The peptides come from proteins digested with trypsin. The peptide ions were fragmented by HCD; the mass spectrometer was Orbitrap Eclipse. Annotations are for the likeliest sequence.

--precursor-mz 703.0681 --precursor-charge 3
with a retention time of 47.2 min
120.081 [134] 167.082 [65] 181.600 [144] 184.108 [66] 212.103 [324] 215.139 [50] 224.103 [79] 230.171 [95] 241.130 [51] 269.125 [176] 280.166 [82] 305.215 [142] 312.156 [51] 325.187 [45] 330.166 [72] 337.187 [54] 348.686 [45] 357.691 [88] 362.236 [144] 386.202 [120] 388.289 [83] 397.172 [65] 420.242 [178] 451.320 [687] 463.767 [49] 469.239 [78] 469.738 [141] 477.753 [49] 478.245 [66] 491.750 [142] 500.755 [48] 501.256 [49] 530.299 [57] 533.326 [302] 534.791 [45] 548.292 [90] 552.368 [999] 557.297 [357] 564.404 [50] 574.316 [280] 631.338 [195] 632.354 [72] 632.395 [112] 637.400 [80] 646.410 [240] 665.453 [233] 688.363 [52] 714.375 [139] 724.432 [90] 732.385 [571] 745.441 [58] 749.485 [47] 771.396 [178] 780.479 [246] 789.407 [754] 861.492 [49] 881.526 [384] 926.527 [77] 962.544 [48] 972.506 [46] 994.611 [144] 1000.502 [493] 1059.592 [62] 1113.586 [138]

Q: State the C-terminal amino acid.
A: Lysine, written K.

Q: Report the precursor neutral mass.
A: 2106.182 Da. Working: subtract the proton mass 1.00728 from the m/z, then multiply by 3.

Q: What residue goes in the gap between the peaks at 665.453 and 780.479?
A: The observed gap, 115.026, agrees with the residue mass of aspartate (D), 115.027.

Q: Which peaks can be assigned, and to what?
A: 451.32 = y1, 552.37 = y2, 665.45 = y3, 780.48 = y4, 881.53 = y5, 994.61 = y6, 362.24 = b1, 574.32 = b3, 631.34 = b4, 732.39 = b5, 789.41 = b6, 1000.50 = b8, 1113.59 = b9, 714.38 = b5-18, 771.40 = b6-18, 972.51 = a8, 184.11 = internal PN-28, 212.10 = internal PN, 215.14 = internal LT, 269.13 = internal GPN, 312.16 = internal LTD-18, 325.19 = internal PNI, 330.17 = internal LTD, 305.22 = intact tag

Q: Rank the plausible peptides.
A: (tmtpro)-GPDGTGPNILTDITK(tmtpro) (99%)

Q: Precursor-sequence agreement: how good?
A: Calculation gives m/z 703.0679, hence an error of +0.3 ppm.

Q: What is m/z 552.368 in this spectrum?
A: Peak at m/z 552.368, assigned y2: the last 2 residues (TK), charge 1+.

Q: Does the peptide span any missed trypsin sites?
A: Count: 0.